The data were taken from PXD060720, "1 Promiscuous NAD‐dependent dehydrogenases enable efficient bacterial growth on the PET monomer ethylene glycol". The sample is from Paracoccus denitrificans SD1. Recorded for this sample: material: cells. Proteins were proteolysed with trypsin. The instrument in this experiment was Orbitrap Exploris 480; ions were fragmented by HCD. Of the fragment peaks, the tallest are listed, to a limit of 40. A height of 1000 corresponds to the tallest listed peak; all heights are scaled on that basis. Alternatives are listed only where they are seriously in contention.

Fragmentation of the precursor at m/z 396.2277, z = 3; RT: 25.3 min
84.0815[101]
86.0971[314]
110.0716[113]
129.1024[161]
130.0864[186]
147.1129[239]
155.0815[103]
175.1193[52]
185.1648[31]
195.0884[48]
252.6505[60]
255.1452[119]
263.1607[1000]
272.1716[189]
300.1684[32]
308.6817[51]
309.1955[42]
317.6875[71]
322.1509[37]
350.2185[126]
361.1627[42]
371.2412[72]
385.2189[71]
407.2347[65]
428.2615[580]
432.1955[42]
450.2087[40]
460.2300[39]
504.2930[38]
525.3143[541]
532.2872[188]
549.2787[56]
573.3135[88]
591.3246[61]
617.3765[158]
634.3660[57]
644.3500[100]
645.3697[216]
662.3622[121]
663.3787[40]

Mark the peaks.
{"y1": 175.1193, "y2": 272.1716, "y3": 371.2412, "y4": 428.2615, "y5": 525.3143, "y5++": 263.1607, "b3": 350.2185, "b5": 504.2930, "b5++": 252.6505, "b6": 591.3246, "b7": 662.3622, "y2-NH3": 255.1452, "b6-H2O": 573.3135, "b7-H2O": 644.3500, "a2": 185.1648, "a7": 634.3660, "int(GP)": 155.0815, "int(HG)": 195.0884, "imm. L/I": 86.0971, "imm. H": 110.0716}

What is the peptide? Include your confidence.
* LVHGPSAPGVPR (very strong)

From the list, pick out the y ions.
y1, y2, y3, y4 and y5.

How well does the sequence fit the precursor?
Compared with the calculated m/z (396.2279), the error amounts to -0.5 ppm.

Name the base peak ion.
Ion y5++ is the peak at m/z 263.1607: the last 5 residues (PGVPR), charge 2+.

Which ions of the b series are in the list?
b3, b5, b6 and b7.